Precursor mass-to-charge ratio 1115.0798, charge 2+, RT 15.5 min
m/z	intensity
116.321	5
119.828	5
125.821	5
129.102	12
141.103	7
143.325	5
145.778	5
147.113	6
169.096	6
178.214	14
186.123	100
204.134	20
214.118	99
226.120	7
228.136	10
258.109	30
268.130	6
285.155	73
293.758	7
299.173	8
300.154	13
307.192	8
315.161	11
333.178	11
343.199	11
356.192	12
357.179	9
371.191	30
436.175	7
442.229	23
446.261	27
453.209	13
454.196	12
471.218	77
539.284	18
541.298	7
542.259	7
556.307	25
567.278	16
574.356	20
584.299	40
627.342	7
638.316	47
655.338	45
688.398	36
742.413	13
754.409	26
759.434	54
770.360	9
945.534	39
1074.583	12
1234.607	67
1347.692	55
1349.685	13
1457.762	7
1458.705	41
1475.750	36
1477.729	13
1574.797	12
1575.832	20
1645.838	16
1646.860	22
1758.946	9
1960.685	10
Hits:
1) NVAADIAVQLC(cam)ESVANKLEGK	99%
Elemental formula: C94H161N27O33S; Error: -0.9 ppm; Explained intensity: 78%; Bonds covered: 18 of 20; Precursor neutral mass: 2228.145 Da; Stretches of unproven order: N1-V2, S13-V14
Peak identities: y1-H2O (129.10), y1 (147.11), a2 (186.12), y2 (204.13), b2 (214.12), VQ internal (228.14), AAD internal (258.11), b3-NH3 (268.13), b3 (285.16), AVQ internal (299.17), ADI internal (300.15), y3 (333.18), b4 (356.19), VAAD internal (357.18), AADI internal (371.19), y4 (446.26), b5-H2O (453.21), b5-NH3 (454.20), b5 (471.22), a6 (556.31), b6-NH3 (567.28), y5 (574.36), b6 (584.30), a7 (627.34), b7-NH3 (638.32), b7 (655.34), y6 (688.40), y7-NH3 (742.41), b8 (754.41), y7 (759.43), y9 (945.53), y10 (1074.58), y11 (1234.61), y12 (1347.69), y13 (1475.75), y16 (1758.95)

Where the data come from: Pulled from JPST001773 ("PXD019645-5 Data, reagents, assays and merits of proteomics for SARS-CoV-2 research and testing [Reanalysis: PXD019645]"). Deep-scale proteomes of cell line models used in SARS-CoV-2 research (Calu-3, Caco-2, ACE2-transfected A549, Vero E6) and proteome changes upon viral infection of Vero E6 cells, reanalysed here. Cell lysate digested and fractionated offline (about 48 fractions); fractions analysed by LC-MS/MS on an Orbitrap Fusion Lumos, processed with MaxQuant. Digestion was done with trypsin. Recorded on Orbitrap Fusion Lumos.